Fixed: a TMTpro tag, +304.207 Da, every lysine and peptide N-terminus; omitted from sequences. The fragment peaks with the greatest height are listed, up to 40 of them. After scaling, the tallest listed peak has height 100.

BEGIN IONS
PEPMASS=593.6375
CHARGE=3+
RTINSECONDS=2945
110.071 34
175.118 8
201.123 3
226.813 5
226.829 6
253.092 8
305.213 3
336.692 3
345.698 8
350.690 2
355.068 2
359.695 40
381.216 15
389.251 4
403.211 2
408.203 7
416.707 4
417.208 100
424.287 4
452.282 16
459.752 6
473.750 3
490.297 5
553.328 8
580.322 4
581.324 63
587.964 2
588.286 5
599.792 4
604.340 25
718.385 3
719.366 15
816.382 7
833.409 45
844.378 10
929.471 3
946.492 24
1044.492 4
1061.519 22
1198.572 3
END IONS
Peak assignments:
y1 +R 175.118
y3 +TI 389.251
y4 +T 490.297
y5 +N 604.340
y6 +D 719.366
y9 +DIN 1061.519
y10 +H 1198.572
y10^2 599.792
b1 +F 452.282
b2 +E 581.324
b3 +H 718.385
b3^2 359.695
b4 +D 833.409
b4^2 417.208
b5 +I 946.492
b5^2 473.750
b7^2 +ND 588.286
y7-NH3 816.382
y8-NH3 929.471
y9-NH3 1044.492
b3-H2O^2 350.690
b4-H2O^2 408.203
a1 424.287
a2 553.328
precursor-NH3^3 587.964
internal HD 253.092
immonium H 110.071
cleaved tag 305.213
Putative peptide: FEHDINDNTTIR
Confidence: confident
Elemental formula: C70[13C]7H120N20[15N]2O26
Calculated mass: 1777.8920 Da
Share of listed intensity explained: 87%
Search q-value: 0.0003
Order taken from the database: T10-I11

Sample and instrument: Protein cleavage by trypsin. MS used: Orbitrap Fusion Lumos.